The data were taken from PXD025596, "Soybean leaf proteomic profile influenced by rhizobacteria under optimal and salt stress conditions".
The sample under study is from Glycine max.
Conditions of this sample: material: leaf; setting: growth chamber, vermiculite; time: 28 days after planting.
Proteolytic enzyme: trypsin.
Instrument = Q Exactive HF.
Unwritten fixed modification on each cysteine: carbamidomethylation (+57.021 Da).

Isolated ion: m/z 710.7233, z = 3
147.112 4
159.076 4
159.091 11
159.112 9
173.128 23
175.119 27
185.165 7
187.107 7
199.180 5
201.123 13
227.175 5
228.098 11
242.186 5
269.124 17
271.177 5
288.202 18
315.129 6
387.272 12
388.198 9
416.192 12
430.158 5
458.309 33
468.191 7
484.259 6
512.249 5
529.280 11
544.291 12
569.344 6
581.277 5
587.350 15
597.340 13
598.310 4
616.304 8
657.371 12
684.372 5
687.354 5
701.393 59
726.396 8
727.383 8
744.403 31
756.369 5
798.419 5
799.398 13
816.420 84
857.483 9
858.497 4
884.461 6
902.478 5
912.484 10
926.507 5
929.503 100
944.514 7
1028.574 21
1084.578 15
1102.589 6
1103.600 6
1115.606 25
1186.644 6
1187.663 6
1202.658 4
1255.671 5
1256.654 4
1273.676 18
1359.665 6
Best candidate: SLKPGNFLSASVLDNEAVLR, near certain
Theoretical neutral mass: 2129.1481 Da; Precursor mass error: +0.0 ppm; Cleavages seen: 15 of 19; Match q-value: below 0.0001; Protein: glutamate synthase (ferredoxin) (GLYMA_03G128300, A0A368UIE4); Position in protein: 534-553; Organism: Glycine max; Precursor neutral mass: 2129.148 Da; Order not fixed by the main ion series: S1-L2, K3-N6
Peak assignments:
147.112 4 ?
159.076 4 internal SA
159.091 11 ?
159.112 9 internal SV-CO
173.128 23 a2
175.119 27 y1
185.165 7 ?
187.107 7 internal SV
199.180 5 ?
201.123 13 b2
227.175 5 ?
228.098 11 ?
242.186 5 internal LK
269.124 17 internal PGN
271.177 5 y2-NH3
288.202 18 y2
315.129 6 internal NEA
387.272 12 y3
388.198 9 ?
416.192 12 internal PGNF
430.158 5 internal DNEA
458.309 33 y4
468.191 7 ?
484.259 6 ?
512.249 5 ?
529.280 11 internal PGNFL
544.291 12 ?
569.344 6 y5-H2O
581.277 5 ?
587.350 15 y5
597.340 13 b6
598.310 4 ?
616.304 8 internal PGNFLS
657.371 12 ?
684.372 5 y6-NH3
687.354 5 ?
701.393 59 y6
726.396 8 b7-H2O
727.383 8 b7-NH3
744.403 31 b7
756.369 5 ?
798.419 5 ?
799.398 13 y7-NH3
816.420 84 y7
857.483 9 b8
858.497 4 ?
884.461 6 ?
902.478 5 ?
912.484 10 y8-NH3
926.507 5 b9-H2O
929.503 100 y8
944.514 7 b9
1028.574 21 y9
1084.578 15 b11-H2O
1102.589 6 b11
1103.600 6 b11 13C
1115.606 25 y10
1186.644 6 y11
1187.663 6 ?
1202.658 4 ?
1255.671 5 y12-H2O
1256.654 4 y12-NH3
1273.676 18 y12
1359.665 6 ?